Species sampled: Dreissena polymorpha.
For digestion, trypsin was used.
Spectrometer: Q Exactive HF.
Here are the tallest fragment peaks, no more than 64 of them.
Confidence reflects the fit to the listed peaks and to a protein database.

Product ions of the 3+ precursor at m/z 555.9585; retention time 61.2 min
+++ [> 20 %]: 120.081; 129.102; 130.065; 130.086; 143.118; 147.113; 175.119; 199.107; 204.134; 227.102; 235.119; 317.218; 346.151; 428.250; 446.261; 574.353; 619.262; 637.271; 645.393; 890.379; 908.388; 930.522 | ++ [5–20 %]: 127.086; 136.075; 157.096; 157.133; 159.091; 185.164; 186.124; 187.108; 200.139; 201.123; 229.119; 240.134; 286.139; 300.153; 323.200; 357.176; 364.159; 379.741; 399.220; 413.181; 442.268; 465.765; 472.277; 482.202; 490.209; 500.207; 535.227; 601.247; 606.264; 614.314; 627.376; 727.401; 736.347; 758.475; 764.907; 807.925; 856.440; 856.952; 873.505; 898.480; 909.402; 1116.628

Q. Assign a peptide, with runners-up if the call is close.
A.
* HPEWSVGDIAKELGK: 0.99

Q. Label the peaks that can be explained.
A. y1-H2O = 129.10, y1-NH3 = 130.09, y1 = 147.11, int(VG) = 157.10, immonium W = 159.09, y2-H2O = 186.12, y2-NH3 = 187.11, int(PE-CO) = 199.11, int(AK) = 200.14, int(DI-CO) = 201.12, y2 = 204.13, int(PE) = 227.10, int(DI) = 229.12, b2 = 235.12, int(GDI) = 286.14, int(DIA) = 300.15, y3 = 317.22, y6^2 = 323.20, b3-H2O = 346.15, int(GDIA) = 357.18, b3 = 364.16, y7^2 = 379.74, int(PEW) = 413.18, y4-H2O = 428.25, int(IAKE) = 442.27, y4 = 446.26, y9^2 = 465.77, y5 = 574.35, b5-H2O = 619.26, y6-H2O = 627.38, b5 = 637.27, y6 = 645.39, b6 = 736.35, y7 = 758.48, y14^2 = 764.91, y8 = 873.51, b8-H2O = 890.38, b8 = 908.39, y9 = 930.52, y11 = 1116.63

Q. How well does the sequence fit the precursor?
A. The error is +0.9 ppm, given a calculated m/z of 555.9580.

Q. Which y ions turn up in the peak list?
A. y1, y2, y3, y4, y5, y6, y7, y8, y9, y11 and y14.